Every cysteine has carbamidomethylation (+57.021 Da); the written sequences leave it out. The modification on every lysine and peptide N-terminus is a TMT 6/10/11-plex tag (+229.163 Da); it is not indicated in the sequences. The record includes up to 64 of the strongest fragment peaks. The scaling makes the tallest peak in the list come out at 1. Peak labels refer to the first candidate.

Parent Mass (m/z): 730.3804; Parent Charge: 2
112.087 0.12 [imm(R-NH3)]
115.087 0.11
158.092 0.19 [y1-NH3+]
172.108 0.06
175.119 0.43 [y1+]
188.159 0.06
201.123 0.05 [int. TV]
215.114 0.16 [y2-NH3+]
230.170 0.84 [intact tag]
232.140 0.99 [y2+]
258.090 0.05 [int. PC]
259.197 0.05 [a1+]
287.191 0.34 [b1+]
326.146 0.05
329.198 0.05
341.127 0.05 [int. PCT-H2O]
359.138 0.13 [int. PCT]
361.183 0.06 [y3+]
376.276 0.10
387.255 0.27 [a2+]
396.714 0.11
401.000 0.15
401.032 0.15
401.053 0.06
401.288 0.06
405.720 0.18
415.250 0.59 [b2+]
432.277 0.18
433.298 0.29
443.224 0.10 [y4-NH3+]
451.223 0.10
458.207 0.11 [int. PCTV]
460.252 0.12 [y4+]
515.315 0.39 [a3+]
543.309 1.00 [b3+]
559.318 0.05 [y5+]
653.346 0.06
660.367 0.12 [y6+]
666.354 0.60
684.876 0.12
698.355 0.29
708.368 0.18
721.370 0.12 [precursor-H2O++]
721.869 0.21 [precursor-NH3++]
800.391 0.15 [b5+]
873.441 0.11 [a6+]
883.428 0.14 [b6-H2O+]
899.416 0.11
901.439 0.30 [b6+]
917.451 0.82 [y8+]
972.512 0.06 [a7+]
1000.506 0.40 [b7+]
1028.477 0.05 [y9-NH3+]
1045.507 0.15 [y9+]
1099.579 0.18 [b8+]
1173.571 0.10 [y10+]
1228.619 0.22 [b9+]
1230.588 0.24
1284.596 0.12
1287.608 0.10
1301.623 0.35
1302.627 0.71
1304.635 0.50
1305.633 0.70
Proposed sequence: GQQPCTVVEGR 99%
Modifications: only the fixed ones | Monoisotopic mass: 1458.7452 Da | Intensity explained: 62% | Bonds covered: 9 of 10 | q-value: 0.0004 | Species: Rattus norvegicus | Measured neutral mass: 1458.746 Da | Stretches of unproven order: P4-C5

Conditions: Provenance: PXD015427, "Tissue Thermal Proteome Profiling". The specimen is from Rattus norvegicus. Enzyme: trypsin. Spectra were acquired by HCD fragmentation; the instrument was Q Exactive.